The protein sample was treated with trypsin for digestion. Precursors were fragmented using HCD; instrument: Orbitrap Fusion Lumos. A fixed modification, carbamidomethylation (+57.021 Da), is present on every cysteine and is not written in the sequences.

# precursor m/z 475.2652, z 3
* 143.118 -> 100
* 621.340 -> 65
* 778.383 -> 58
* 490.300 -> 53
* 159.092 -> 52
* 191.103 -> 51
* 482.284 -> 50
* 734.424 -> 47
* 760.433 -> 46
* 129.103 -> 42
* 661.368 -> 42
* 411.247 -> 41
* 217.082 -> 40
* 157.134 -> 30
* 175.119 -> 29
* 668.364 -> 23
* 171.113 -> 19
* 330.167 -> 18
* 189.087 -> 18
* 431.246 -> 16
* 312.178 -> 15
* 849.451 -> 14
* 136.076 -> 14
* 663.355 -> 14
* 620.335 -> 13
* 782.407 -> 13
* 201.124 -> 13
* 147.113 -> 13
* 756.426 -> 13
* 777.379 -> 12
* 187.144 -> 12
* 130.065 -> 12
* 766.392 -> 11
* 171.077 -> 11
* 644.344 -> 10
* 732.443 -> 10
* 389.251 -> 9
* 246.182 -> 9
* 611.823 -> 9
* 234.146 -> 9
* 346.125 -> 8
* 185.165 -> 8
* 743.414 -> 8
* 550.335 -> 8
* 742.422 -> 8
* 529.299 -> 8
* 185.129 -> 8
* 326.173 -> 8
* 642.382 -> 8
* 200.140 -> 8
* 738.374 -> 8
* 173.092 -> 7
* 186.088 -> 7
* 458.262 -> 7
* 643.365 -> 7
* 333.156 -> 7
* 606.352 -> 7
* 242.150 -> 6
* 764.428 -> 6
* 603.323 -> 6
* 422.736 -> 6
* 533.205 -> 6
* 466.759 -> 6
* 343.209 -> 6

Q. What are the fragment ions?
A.
ion	m/z
immonium W	159.092
y4	482.284
y3	411.247
a2	157.134
y1	175.119
y5	668.364
y2	312.178
y10++	620.335
y6	782.407
b7	756.426
y10-NH3++	611.823
b5	529.299
b2	185.129
y5-NH3++	326.173
b6	642.382
LKDT internal	458.262

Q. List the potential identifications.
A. ALKDTLNWAVHR
Probability: 0.99
Close rivals: -
Probably mixed in: TDLMTITR/2 at m/z 475.75, with b2 217.082, b3 330.167, y3 389.251, y4 490.300, y5 621.340, y6 734.424, y7 849.451